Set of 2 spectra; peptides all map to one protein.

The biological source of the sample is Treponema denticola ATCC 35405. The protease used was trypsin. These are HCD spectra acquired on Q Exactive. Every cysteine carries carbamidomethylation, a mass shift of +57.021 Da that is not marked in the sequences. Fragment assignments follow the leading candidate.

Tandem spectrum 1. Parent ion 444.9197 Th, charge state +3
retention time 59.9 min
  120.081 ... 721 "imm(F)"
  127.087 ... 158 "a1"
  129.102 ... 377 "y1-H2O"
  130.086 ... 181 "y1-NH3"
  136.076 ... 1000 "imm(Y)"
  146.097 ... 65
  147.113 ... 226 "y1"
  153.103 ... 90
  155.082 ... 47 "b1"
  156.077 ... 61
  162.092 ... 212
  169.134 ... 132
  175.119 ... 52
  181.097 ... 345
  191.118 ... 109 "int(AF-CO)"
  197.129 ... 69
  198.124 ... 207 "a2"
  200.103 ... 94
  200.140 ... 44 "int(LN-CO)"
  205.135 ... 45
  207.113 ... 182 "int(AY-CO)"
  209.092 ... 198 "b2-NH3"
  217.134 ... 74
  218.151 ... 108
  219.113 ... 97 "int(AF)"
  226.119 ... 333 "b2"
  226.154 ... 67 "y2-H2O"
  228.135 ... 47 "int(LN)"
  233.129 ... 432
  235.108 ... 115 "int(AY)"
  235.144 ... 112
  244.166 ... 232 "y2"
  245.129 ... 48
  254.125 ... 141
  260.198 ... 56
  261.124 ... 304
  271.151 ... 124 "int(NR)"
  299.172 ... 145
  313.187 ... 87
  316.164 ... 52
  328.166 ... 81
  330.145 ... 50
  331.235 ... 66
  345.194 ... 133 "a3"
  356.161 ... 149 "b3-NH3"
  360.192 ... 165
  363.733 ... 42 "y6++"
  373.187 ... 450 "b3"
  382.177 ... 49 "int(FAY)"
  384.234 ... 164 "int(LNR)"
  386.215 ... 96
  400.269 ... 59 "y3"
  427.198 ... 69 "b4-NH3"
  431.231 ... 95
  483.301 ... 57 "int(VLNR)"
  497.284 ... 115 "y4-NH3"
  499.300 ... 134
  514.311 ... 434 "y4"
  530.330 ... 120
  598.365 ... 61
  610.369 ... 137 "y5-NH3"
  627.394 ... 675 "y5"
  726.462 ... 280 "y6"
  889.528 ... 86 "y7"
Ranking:
#1 (+26.02)-QAFAYVLNRPK 90%

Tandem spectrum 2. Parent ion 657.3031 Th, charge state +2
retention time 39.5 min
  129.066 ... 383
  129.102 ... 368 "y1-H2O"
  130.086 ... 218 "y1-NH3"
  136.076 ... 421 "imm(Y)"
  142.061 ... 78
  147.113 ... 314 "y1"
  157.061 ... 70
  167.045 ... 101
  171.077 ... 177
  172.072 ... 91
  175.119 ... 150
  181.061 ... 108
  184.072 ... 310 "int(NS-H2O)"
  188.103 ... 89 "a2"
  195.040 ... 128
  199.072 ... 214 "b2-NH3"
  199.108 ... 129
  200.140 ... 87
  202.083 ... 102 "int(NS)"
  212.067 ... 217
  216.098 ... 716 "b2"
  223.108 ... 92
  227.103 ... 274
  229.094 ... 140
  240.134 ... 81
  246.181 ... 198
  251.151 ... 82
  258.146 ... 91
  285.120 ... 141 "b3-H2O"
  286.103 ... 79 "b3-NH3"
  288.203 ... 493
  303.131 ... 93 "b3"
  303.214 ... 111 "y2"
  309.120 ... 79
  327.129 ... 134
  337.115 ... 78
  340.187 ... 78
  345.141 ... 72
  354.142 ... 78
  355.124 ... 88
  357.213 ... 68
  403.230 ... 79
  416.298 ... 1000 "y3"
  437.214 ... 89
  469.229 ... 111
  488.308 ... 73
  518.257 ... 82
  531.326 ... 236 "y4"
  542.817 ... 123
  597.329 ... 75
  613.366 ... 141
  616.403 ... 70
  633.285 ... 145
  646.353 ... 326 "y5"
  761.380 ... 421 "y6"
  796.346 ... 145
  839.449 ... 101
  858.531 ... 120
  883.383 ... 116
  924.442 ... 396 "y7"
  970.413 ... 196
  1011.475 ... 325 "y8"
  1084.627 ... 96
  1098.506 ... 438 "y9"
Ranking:
#1 TNSSYDDDIRK 99%

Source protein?
Peptide ABC transporter, peptide-binding protein OppA (oppA, Q73NT1).

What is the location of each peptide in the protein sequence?
TNSSYDDDIRK (50-60), QAFAYVLNRPK (306-316).

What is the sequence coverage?
The peptides include 22 of the 591 residues of the protein (4%).